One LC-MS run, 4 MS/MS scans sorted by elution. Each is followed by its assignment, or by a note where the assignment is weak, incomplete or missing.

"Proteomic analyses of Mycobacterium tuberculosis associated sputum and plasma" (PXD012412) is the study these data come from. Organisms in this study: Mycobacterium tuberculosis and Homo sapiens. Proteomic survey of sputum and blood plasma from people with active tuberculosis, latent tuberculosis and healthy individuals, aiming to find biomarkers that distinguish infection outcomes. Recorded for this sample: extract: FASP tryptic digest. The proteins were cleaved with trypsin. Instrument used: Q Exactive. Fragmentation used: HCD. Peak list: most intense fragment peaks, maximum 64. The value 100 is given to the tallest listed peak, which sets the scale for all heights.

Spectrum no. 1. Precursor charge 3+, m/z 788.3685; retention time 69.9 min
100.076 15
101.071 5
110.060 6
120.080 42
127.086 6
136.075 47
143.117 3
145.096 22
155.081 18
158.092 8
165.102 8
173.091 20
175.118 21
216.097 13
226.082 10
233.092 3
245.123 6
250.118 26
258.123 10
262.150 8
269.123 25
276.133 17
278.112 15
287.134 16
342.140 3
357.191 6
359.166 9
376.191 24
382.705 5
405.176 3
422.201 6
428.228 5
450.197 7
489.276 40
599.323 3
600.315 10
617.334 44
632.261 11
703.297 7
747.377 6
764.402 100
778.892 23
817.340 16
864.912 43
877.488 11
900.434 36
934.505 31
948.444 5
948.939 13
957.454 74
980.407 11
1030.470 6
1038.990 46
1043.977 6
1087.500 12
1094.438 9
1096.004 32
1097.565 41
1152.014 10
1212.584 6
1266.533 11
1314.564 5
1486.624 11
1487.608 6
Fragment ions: 175.118 y1 +R | 262.150 y2 +S | 376.191 y3 +N | 489.276 y4 +I | 617.334 y5 +Q | 764.402 y6 +F | 382.705 y6++ | 877.488 y7 +I | 934.505 y8 +G | 1097.565 y9 +Y | 1212.584 y10 +D | 778.892 y13++ +RST | 864.912 y15++ +GD | 900.434 y16++ +A | 957.454 y17++ +N | 1038.990 y18++ +Y | 1096.004 y19++ +N | 173.091 b2 +AT | 287.134 b3 +N | 450.197 b4 +Y | 1266.533 b12 | 1486.624 b14 +YG | 158.092 y1-NH3 | 245.123 y2-NH3 | 359.166 y3-NH3 | 599.323 y5-H2O | 747.377 y6-NH3 | 948.444 y17-H2O++ | 948.939 y17-NH3++ | 1030.470 y18-NH3++ | 1087.500 y19-NH3++ | 155.081 b2-H2O | 269.123 b3-H2O | 145.096 a2 | 422.201 a4 | 216.097 internal TN | 250.118 internal NY-CO | 276.133 internal FQ | 278.112 internal NY | 101.071 immonium Q | 120.080 immonium F | 136.075 immonium Y
Proposed peptides:
- ATNYNAGDRSTDYGIFQINSR	99%
Chemical formula: C100H151N31O36
Mass error: -4.3 ppm
Organism: Homo sapiens
Stretches of unproven order: A1-T2, G7-D8, R9-T11

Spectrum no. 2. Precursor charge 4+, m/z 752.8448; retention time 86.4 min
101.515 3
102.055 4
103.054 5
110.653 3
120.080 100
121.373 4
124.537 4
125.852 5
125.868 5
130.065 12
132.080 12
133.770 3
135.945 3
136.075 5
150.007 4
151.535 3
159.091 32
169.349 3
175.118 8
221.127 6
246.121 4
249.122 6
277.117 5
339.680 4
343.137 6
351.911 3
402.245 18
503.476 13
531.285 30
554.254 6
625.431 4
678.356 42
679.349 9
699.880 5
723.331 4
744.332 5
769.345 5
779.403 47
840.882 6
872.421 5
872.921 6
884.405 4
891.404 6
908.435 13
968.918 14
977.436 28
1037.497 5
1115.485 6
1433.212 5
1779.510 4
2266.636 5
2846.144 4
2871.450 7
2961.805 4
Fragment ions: 175.118 y1 +R | 402.245 y3 +NL | 531.285 y4 +E | 678.356 y5 +F | 339.680 y5++ | 779.403 y6 +T | 908.435 y7 +E | 891.404 b16++ | 977.436 b18++ +GD | 1115.485 b20++ +FE | 1037.497 y8-H2O | 343.137 b3-H2O | 769.345 b13-NH3++ | 968.918 b18-NH3++ | 246.121 a2 | 221.127 internal TF-CO | 249.122 internal TF | 277.117 internal FE | 102.055 immonium E | 120.080 immonium F | 136.075 immonium Y | 159.091 immonium W
Proposed peptides:
- WSSWYNGHRPEPGLGGGDFETFENLR	90%
Chemical formula: C136H186N38O41
Mass error: -4.5 ppm
Organism: Homo sapiens
Stretches of unproven order: W1-G16, G17-D18, N24-L25

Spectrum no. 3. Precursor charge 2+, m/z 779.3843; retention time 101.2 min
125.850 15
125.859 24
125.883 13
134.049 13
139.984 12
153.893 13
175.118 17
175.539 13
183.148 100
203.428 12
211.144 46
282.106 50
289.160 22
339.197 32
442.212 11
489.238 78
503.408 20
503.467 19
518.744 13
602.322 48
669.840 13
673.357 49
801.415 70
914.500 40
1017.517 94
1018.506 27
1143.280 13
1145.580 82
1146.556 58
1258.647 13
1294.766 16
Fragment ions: 175.118 y1 +R | 289.160 y2 +N | 489.238 y4 +AE | 602.322 y5 +I | 673.357 y6 +A | 801.415 y7 +Q | 914.500 y8 +I | 1017.517 y9 +C | 1258.647 y11 +IQ | 669.840 y12-NH3++ | 282.106 b3-H2O | 183.148 internal PI-CO | 211.144 internal PI | 442.212 internal PIQC
Proposed peptides:
- DSPIQCIQAIAENR	99%
Chemical formula: C64H108N20O23S
Mass error: -4.9 ppm
Organism: Homo sapiens
Stretches of unproven order: D1-P3, I4-Q5, A11-E12

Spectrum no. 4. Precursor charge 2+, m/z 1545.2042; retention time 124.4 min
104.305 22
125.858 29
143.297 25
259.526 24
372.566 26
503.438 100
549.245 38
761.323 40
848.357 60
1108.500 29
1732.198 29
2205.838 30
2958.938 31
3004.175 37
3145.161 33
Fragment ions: 549.245 y4 | 761.323 y6 +PD | 848.357 y7 +S | 1108.500 y9 +LF
Proposed peptides:
- VIETLLMDTPSSYEAAMELFSPDQDMR	60%